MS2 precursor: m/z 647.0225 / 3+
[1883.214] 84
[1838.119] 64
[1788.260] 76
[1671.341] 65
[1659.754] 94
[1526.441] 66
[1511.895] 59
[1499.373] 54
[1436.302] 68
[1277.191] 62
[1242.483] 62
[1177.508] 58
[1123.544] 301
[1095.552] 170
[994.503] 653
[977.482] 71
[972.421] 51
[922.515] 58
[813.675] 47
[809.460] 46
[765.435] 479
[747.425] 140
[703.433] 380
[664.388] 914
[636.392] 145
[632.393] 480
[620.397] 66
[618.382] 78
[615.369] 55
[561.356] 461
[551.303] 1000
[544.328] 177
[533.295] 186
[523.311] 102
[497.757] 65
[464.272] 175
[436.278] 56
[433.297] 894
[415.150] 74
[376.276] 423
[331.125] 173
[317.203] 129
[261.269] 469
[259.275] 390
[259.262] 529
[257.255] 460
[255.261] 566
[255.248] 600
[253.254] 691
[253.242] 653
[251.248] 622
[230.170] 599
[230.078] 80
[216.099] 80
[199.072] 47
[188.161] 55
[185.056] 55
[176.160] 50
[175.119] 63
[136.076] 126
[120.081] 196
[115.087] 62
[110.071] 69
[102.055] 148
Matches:
- [+229.1629]-SFSITNDELAAQGK[+229.1629] - confident, 99%
Elemental formula: C79[13C]8H141N19[15N]2O28
Precursor mass error: -0.4 ppm
Intensity explained: 56%
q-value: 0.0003
Source protein: Transmembrane protein 214 (MGAL_10B007178, A0A8B6EA93)
Protein's organism: Mytilus galloprovincialis
Residues whose order the peaks leave open: N6-D7
Fragment matches: {"102.06": "imm. E", "120.08": "imm. F", "216.10": "TN internal", "230.08": "ND internal", "230.17": "tag ion", "317.20": "b1", "331.13": "TND internal", "376.28": "y1", "433.30": "y2", "436.28": "a2", "464.27": "b2", "523.31": "a3", "533.30": "b3-H2O", "544.33": "y3-NH3", "551.30": "b3", "561.36": "y3", "615.37": "y4-NH3", "632.39": "y4", "636.39": "a4", "664.39": "b4", "703.43": "y5", "747.43": "b5-H2O", "765.44": "b5", "977.48": "b7-NH3", "994.50": "b7", "1095.55": "a8", "1123.54": "b8"}

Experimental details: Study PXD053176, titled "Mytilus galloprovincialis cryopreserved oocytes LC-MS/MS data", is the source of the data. This sample is of Mytilus galloprovincialis origin. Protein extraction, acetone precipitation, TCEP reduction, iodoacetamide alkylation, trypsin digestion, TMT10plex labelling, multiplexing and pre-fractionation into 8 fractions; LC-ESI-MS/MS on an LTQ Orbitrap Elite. Recorded for this sample: material: oocytes; multiplexed conditions: seawater control, DMSO 1.5 M, ethylene glycol 1.5 M, each cryoprotectant with flash freezing or monitored slow freezing; fraction: 4. Protease for the digest: trypsin. MS/MS acquired on LTQ Orbitrap Elite.